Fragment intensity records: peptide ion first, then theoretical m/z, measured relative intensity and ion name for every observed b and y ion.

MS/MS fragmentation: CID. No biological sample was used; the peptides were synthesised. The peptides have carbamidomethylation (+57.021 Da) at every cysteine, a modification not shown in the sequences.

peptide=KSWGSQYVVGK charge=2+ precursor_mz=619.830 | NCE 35
<204.134, 216> [y2]
<216.134, 42> [b2]
<273.637, 4> [b5++]
<303.203, 272> [y3]
<347.200, 4> [y6++]
<390.716, 4> [y7++]
<402.214, 121> [b3]
<402.271, 121> [y4]
<419.198, 21> [b7++]
<419.227, 21> [y8++]
<459.235, 53> [b4]
<512.267, 507> [y9++]
<518.267, 18> [b9++]
<546.267, 51> [b5]
<546.777, 34> [b10++]
<555.783, 96> [y10++]
<565.334, 62> [y5]
<674.326, 60> [b6]
<693.393, 34> [y6]
<780.425, 90> [y7]
<837.389, 520> [b7]
<837.446, 520> [y8]
<936.457, 282> [b8]
<1023.526, 548> [y9]
<1035.526, 509> [b9]
<1092.547, 256> [b10]
<1110.558, 999> [y10]

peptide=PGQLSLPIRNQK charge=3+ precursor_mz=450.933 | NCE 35
<138.089, 1> [y2++]
<147.113, 12> [y1]
<155.081, 53> [b2]
<195.111, 1> [y3++]
<273.161, 2> [y4++]
<275.171, 4> [y2]
<283.140, 178> [b3]
<329.703, 6> [y5++]
<378.230, 271> [y6++]
<389.214, 11> [y3]
<396.224, 65> [b4]
<434.772, 72> [y7++]
<478.288, 319> [y8++]
<481.793, 17> [b9++]
<483.256, 53> [b5]
<534.830, 316> [y9++]
<538.814, 11> [b10++]
<545.315, 27> [y4]
<596.340, 34> [b6]
<598.859, 424> [y10++]
<602.844, 38> [b11++]
<627.370, 999> [y11++]
<658.399, 19> [y5]
<693.393, 1> [b7]
<755.452, 178> [y6]
<806.477, 2> [b8]
<868.536, 10> [y7]
<955.568, 17> [y8]
<962.578, 2> [b9]
<1068.652, 3> [y9]
<1076.621, 1> [b10]

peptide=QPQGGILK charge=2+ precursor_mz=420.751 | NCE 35
<147.113, 127> [y1]
<226.119, 386> [b2]
<244.166, 999> [y5++]
<260.197, 69> [y2]
<308.195, 49> [y6++]
<354.177, 33> [b3]
<356.721, 85> [y7++]
<373.281, 73> [y3]
<430.302, 29> [y4]
<468.220, 138> [b5]
<487.324, 106> [y5]
<581.304, 78> [b6]
<615.382, 125> [y6]
<694.388, 246> [b7]
<712.435, 138> [y7]

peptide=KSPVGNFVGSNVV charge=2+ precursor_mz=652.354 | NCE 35
<216.134, 19> [b2]
<217.155, 40> [y2]
<292.164, 10> [b6++]
<313.187, 19> [b3]
<331.198, 17> [y3]
<412.255, 82> [b4]
<415.232, 9> [b8++]
<418.230, 23> [y4]
<469.277, 30> [b5]
<475.251, 95> [y5]
<487.259, 137> [b10++]
<544.280, 205> [b11++]
<574.320, 107> [y6]
<583.320, 61> [b6]
<593.814, 999> [b12++]
<721.388, 67> [y7]
<730.388, 103> [b7]
<829.457, 298> [b8]
<835.431, 26> [y8]
<886.478, 62> [b9]
<892.452, 134> [y9]
<973.510, 76> [b10]
<991.521, 3> [y10]
<1087.553, 196> [b11]
<1088.573, 174> [y11]
<1175.605, 8> [y12]
<1186.621, 6> [b12]

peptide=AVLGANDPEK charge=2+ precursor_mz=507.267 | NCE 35
<147.113, 4> [y1]
<171.113, 104> [b2]
<276.155, 4> [y2]
<284.197, 92> [b3]
<337.161, 1> [y6++]
<341.218, 32> [b4]
<365.672, 1> [y7++]
<373.208, 70> [y3]
<412.255, 49> [b5]
<422.214, 999> [y8++]
<471.748, 27> [y9++]
<488.235, 31> [y4]
<526.298, 10> [b6]
<602.278, 76> [y5]
<641.325, 59> [b7]
<673.315, 86> [y6]
<730.337, 450> [y7]
<738.378, 3> [b8]
<843.421, 468> [y8]
<867.421, 27> [b9]

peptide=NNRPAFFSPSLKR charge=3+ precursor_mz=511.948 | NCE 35
<152.111, 1> [y2++]
<175.119, 41> [y1]
<193.101, 1> [b3++]
<229.093, 17> [b2]
<241.627, 3> [b4++]
<252.169, 27> [y4++]
<277.146, 8> [b5++]
<300.695, 443> [y5++]
<303.214, 25> [y2]
<344.211, 282> [y6++]
<350.680, 67> [b6++]
<385.194, 59> [b3]
<416.298, 144> [y3]
<417.745, 147> [y7++]
<424.214, 309> [b7++]
<467.730, 274> [b8++]
<482.247, 25> [b4]
<491.279, 48> [y8++]
<503.330, 244> [y4]
<516.257, 1> [b9++]
<553.284, 120> [b5]
<559.773, 10> [b10++]
<575.324, 50> [y10++]
<600.383, 999> [y5]
<616.315, 7> [b11++]
<653.375, 58> [y11++]
<680.362, 12> [b12++]
<687.415, 371> [y6]
<700.353, 320> [b6]
<710.396, 53> [y12++]
<834.483, 92> [y7]
<847.421, 210> [b7]
<934.453, 192> [b8]
<981.552, 6> [y8]
<1052.589, 1> [y9]
<1118.538, 3> [b10]
<1149.641, 1> [y10]
<1231.622, 4> [b11]

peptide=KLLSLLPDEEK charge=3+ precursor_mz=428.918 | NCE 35
<138.581, 1> [y2++]
<147.113, 5> [y1]
<178.139, 1> [b3++]
<203.103, 1> [y3++]
<221.655, 2> [b4++]
<242.186, 2> [b2]
<260.616, 2> [y4++]
<276.155, 10> [y2]
<278.197, 6> [b5++]
<309.142, 999> [y5++]
<334.739, 548> [b6++]
<355.270, 10> [b3]
<365.685, 73> [y6++]
<383.265, 14> [b7++]
<405.198, 4> [y3]
<440.779, 3> [b8++]
<442.302, 17> [b4]
<465.743, 5> [y8++]
<505.300, 5> [b9++]
<520.225, 21> [y4]
<522.285, 6> [y9++]
<555.386, 688> [b5]
<569.821, 8> [b10++]
<578.827, 3> [y10++]
<617.278, 873> [y5]
<668.471, 388> [b6]
<730.362, 14> [y6]
<843.446, 1> [y7]
<880.550, 1> [b8]
<930.478, 1> [y8]

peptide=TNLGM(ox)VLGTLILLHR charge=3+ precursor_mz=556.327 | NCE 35
<175.119, 11> [y1]
<213.135, 4> [y3++]
<216.098, 208> [b2]
<312.178, 59> [y2]
<326.219, 19> [y5++]
<329.182, 94> [b3]
<382.761, 11> [y6++]
<386.203, 10> [b4]
<425.262, 96> [y3]
<433.285, 20> [y7++]
<461.795, 49> [y8++]
<518.337, 138> [y9++]
<533.239, 18> [b5]
<538.346, 398> [y4]
<567.872, 73> [y10++]
<632.307, 7> [b6]
<641.389, 175> [y11++]
<651.430, 53> [y5]
<669.900, 907> [y12++]
<726.442, 999> [y13++]
<745.391, 8> [b7]
<746.931, 17> [b14++]
<764.514, 12> [y6]
<802.413, 5> [b8]
<865.562, 8> [y7]
<903.460, 5> [b9]
<922.583, 14> [y8]
<1016.544, 13> [b10]
<1035.667, 2> [y9]
<1129.629, 4> [b11]
<1242.713, 2> [b12]

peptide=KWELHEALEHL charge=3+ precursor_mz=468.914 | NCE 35
<132.102, 1> [y1]
<256.147, 18> [y4++]
<269.161, 66> [y2]
<279.158, 2> [b4++]
<291.666, 2> [y5++]
<315.182, 8> [b2]
<347.687, 164> [b5++]
<356.187, 7> [y6++]
<398.203, 72> [y3]
<412.208, 119> [b6++]
<424.717, 61> [y7++]
<444.224, 69> [b3]
<447.727, 76> [b7++]
<481.259, 146> [y8++]
<504.269, 47> [b8++]
<511.287, 69> [y4]
<545.780, 52> [y9++]
<557.308, 54> [b4]
<568.790, 123> [b9++]
<582.325, 214> [y5]
<637.320, 288> [b10++]
<638.820, 999> [y10++]
<694.367, 61> [b5]
<711.367, 198> [y6]
<823.410, 5> [b6]
<848.426, 22> [y7]
<894.447, 5> [b7]
<961.510, 18> [y8]
<1007.531, 3> [b8]
<1090.553, 2> [y9]
<1136.573, 7> [b9]

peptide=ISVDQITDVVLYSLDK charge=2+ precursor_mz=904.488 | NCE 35
<262.140, 17> [y2]
<300.192, 2> [b3]
<375.224, 33> [y3]
<415.219, 41> [b4]
<462.256, 351> [y4]
<468.774, 7> [y8++]
<526.287, 54> [y9++]
<543.277, 71> [b5]
<625.319, 271> [y5]
<633.353, 1> [y11++]
<656.361, 126> [b6]
<697.382, 17> [y12++]
<738.403, 356> [y6]
<754.896, 33> [y13++]
<757.409, 59> [b7]
<804.430, 87> [y14++]
<837.472, 320> [y7]
<847.946, 128> [y15++]
<872.436, 96> [b8]
<936.540, 162> [y8]
<971.504, 88> [b9]
<1051.567, 253> [y9]
<1070.573, 128> [b10]
<1152.615, 999> [y10]
<1183.657, 104> [b11]
<1265.699, 308> [y11]
<1346.720, 167> [b12]
<1393.757, 85> [y12]
<1433.752, 14> [b13]
<1508.784, 140> [y13]
<1546.836, 5> [b14]
<1607.853, 48> [y14]
<1661.863, 40> [b15]
<1694.885, 17> [y15]

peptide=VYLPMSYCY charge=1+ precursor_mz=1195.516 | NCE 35
<342.112, 9> [y2]
<376.223, 3> [b3]
<473.276, 2> [b4]
<505.175, 19> [y3]
<592.207, 34> [y4]
<604.316, 33> [b5]
<691.348, 42> [b6]
<723.248, 22> [y5]
<820.300, 999> [y6]
<854.412, 159> [b7]
<933.384, 318> [y7]
<1014.442, 126> [b8]
<1096.448, 4> [y8]